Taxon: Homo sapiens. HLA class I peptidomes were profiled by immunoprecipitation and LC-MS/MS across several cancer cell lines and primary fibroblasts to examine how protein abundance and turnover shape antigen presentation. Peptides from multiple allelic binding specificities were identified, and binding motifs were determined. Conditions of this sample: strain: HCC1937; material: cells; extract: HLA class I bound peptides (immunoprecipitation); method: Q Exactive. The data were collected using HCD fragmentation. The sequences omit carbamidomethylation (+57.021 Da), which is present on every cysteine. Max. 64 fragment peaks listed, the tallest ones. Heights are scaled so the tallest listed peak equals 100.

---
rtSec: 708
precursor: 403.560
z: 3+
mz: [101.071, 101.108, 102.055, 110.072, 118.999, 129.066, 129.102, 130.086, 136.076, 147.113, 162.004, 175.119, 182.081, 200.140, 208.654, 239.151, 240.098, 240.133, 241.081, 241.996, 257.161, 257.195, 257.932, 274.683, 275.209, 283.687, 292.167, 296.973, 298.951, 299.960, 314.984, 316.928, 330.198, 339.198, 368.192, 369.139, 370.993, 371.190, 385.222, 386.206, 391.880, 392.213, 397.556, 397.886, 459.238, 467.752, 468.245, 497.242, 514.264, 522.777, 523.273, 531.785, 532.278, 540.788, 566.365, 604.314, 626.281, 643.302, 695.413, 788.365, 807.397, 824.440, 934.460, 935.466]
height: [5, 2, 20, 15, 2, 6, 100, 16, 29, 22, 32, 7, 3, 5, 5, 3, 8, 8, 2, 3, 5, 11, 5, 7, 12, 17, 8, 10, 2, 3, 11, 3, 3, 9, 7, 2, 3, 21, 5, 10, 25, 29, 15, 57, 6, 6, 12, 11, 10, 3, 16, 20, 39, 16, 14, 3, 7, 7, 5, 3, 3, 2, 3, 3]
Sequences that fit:
1. KQQEEYKKK: 0.99
Molecular formula: C53H89N15O17
Bonds covered: 7 of 8
Source protein: Ubiquitin-like modifier-activating enzyme 5 (UBA5, Q9GZZ9)
Location: 310-318
Protein's organism: Homo sapiens
Measured neutral mass: 1207.658 Da
Order taken from the database: Y6-K7
Fragment matches:
ion	m/z
imm(Q)	101.071
a1	101.108
imm(E)	102.055
y1-H2O	129.102
y1-NH3	130.086
imm(Y)	136.076
y1	147.113
b2-H2O	239.151
b2-NH3	240.133
b2	257.161
y2-H2O	257.195
y2	275.209
y4²⁺	283.687
int. YK	292.167
y5-H2O²⁺	339.198
b3-NH3	368.192
b3	385.222
parent-H2O³⁺	397.556
parent-NH3³⁺	397.886
y7-H2O²⁺	467.752
y7-NH3²⁺	468.245
b4-NH3	497.242
b4	514.264
b8-H2O²⁺	522.777
b8-NH3²⁺	523.273
b8²⁺	531.785
y8-NH3²⁺	532.278
y8²⁺	540.788
y4	566.365
b5-NH3	626.281
b5	643.302
y5	695.413
b6-H2O	788.365
y6	824.440
b7	934.460
b7 M+1	935.466